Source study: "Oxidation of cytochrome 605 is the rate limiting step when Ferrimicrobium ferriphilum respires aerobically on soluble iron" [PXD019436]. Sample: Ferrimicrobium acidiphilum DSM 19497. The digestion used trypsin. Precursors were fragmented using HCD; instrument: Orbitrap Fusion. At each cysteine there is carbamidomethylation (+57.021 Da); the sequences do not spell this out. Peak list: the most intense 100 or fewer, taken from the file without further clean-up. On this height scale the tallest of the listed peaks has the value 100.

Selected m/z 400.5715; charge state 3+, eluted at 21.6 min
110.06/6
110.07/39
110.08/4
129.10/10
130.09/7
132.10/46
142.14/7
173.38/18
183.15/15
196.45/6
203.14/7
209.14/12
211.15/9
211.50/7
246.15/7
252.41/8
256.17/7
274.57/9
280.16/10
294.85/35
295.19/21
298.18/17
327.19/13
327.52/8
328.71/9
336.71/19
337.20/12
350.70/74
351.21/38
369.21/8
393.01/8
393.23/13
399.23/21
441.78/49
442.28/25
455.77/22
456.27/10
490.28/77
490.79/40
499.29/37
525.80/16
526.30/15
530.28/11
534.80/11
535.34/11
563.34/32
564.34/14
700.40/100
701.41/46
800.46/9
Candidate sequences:
1. RAHVVHPISAL (98%)
Mods: none
Mass error: -0.7 ppm
Share of listed intensity explained: 65%
Cleavages seen: 5 of 10
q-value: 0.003
Protein's organism: Ferrimicrobium acidiphilum
Peptide ends: one end was not made by the enzyme
Fragment assignments: imm. H at 110.07, y1 at 132.10, int. PI-CO at 183.15, y2 at 203.14, int. PI at 211.15, int. PIS-H2O at 280.16, int. PIS at 298.18, b6 2+ at 350.70, b6 2+ isotope at 351.21, int. PISA at 369.21, b8 2+ at 455.77, b8 2+ isotope at 456.27, b9-H2O 2+ at 490.28, b9-H2O 2+ isotope at 490.79, b9 2+ at 499.29, b10-H2O 2+ at 525.80, b10-H2O 2+ isotope at 526.30, b10 2+ at 534.80, b5 at 563.34, b5 isotope at 564.34, b6 at 700.40, b6 isotope at 701.41